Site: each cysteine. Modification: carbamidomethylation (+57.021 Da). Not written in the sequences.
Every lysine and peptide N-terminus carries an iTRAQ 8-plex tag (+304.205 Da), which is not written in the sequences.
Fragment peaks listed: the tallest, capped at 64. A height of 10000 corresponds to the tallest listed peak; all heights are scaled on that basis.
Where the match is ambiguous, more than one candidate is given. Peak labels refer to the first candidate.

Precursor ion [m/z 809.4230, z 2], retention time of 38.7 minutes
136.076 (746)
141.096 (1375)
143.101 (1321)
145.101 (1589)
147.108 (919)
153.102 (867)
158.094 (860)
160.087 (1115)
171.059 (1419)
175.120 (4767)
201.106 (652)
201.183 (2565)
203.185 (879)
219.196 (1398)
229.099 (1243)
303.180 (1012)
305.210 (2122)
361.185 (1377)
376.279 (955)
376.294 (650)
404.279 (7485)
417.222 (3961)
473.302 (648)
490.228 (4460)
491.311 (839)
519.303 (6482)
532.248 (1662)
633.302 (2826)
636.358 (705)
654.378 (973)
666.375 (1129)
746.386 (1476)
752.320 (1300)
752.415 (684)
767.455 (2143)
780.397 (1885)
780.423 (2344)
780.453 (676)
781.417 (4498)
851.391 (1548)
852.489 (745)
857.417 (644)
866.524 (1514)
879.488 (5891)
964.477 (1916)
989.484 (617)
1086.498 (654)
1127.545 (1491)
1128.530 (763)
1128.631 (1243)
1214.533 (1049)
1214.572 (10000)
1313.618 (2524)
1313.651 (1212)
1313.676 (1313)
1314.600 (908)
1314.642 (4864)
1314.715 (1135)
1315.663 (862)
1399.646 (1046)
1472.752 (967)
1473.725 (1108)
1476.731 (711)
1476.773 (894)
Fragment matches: 175.12: y1+, 361.19: y3+, 490.23: y4+, 752.32: y6+, 851.39: y7+, 964.48: y8+, 1127.55: y9+, 1214.57: y10+, 404.28: b1+, 491.31: b2+, 654.38: b3+, 767.46: b4+, 866.52: b5+, 1128.63: b7+, 158.09: y1-NH3+, 473.30: b2-H2O+, 636.36: b3-H2O+, 376.28: a1+, 136.08: Y immonium
Best match: VSYLVFDEADR
P(correct): 0.99
Mods: only the fixed ones | Precursor mass error: -2.4 ppm | Backbone bonds with an ion: 8 of 10 | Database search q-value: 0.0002 | Protein match: ATP-dependent RNA helicase DDX42 (Ddx42, Q810A7) | Position in protein: 401-411 | Organism: Mus musculus | Observed mass: 1616.831 Da | Residues the ladder does not order: F6-D7, A9-D10

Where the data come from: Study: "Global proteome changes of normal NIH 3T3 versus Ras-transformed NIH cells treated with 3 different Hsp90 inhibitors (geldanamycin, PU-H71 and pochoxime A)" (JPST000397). The biological source of the sample is Mus musculus. The sample: material: cultured fibroblast cells; time: 24 h treatment; medium: DMEM with 10% fetal bovine serum; mixed in run: normal NIH-3T3 and Ras-transformed NIH-3T3 cells treated with vehicle (DMSO), geldanamycin, PU-H71 or pochoxime A. The proteins had been digested by trypsin. The spectra were recorded on TripleTOF 5600.